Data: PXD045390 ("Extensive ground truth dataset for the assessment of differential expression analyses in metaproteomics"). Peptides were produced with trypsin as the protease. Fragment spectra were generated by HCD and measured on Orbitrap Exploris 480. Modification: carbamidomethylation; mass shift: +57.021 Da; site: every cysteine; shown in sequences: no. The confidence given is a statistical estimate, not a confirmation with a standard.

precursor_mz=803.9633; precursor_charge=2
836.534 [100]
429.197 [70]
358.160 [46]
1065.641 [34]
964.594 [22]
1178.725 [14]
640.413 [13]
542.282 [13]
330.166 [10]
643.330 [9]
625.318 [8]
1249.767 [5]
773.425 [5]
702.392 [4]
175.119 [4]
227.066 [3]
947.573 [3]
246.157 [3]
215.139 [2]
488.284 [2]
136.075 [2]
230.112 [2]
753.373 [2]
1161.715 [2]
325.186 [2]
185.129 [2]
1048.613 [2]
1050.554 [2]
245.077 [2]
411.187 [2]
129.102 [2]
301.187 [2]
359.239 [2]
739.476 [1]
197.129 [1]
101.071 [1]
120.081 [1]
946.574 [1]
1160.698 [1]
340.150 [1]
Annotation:
* 175.119 = y1 +R
* 246.157 = y2 +A
* 359.239 = y3 +I
* 640.413 = y6 +PLA
* 739.476 = y7 +V
* 836.534 = y8 +P
* 964.594 = y9 +Q
* 1065.641 = y10 +T
* 1178.725 = y11 +L
* 1249.767 = y12 +A
* 245.077 = b2 +[Acetyl]-SD
* 358.160 = b3 +L
* 429.197 = b4 +A
* 542.282 = b5 +L
* 643.330 = b6 +T
* 947.573 = y9-17
* 1048.613 = y10-17
* 227.066 = b2-18
* 340.150 = b3-18
* 411.187 = b4-18
* 625.318 = b6-18
* 753.373 = b7-18
* 330.166 = a3
* 185.129 = int(LA)
* 197.129 = int(PV)
* 215.139 = int(LT)
* 230.112 = int(TQ)
* 325.186 = int(QPV)
* 101.071 = Imm-Q
Peptide matches:
1) [Acetyl]-SDLALTQPVPLAIAR | 99%
Modifications: acetylation on the N-terminus
Elemental formula: C72H123N19O22
Precursor error: +1.9 ppm
Bond coverage: 11 of 14
Measured neutral mass: 1605.912 Da
Order taken from the database: S1-D2, P10-A12